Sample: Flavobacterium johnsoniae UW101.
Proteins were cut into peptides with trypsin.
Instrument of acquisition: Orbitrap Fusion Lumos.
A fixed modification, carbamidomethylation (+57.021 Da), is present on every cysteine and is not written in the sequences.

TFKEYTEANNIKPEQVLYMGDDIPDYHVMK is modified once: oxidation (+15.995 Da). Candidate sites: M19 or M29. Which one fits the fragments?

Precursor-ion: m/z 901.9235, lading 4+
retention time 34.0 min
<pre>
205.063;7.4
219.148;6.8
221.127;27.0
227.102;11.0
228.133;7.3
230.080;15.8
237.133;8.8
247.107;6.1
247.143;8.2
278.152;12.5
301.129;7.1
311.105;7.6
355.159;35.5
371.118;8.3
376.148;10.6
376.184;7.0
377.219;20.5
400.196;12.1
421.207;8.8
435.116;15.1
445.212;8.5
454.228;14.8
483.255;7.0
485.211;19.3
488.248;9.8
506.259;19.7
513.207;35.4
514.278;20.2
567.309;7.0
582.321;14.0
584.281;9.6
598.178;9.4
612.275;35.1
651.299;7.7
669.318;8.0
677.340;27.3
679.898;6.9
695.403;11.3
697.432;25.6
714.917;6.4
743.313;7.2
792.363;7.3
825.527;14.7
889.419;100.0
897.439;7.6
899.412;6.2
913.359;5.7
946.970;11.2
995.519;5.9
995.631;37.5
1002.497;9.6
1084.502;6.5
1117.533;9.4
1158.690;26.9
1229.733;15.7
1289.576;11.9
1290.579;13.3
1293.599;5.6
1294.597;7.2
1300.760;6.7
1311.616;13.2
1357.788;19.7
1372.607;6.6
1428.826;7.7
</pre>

The site turns out to be M19: TFKEYTEANNIKPEQVLYM[Oxidation]GDDIPDYHVMK. Take y4 at 514.278, y5 at 677.340 and y7 at 889.419: this evidence fits M19 and not M29.

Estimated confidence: 0.99
Fragment annotation:
ion	m/z
a2	221.127
y2	278.152
int(PEQ)	355.159
int(PDY)	376.148
b3	377.219
int(YHV)	400.196
int(KEY)	421.207
int(M[Oxidation]GDD)	435.116
y7++	445.212
int(PEQV)	454.228
int(KPEQ)	483.255
b4-H2O	488.248
b4	506.259
int(PDYH)	513.207
y4	514.278
int(PEQVL)	567.309
int(PDYHV)	612.275
b5	669.318
y5	677.340
int(PDYHVM)	743.313
y6	792.363
y7	889.419
b15++	897.439
b7	899.412
b16++	946.970
y8	1002.497
b9	1084.502
y9	1117.533
y11	1289.576
y11 13C	1290.579
b11-H2O	1293.599
b11-NH3	1294.597
b11	1311.616
y12-CH4SO	1372.607
Another precursor seems to contribute: VFEAGAAYGIKPIGLAAR [z=2] - b2 247.143, b3 376.184, y7 697.432, y8 825.527, y10 995.631, y11 1158.690, y12 1229.733, y13 1300.760, y14 1357.788, y15 1428.826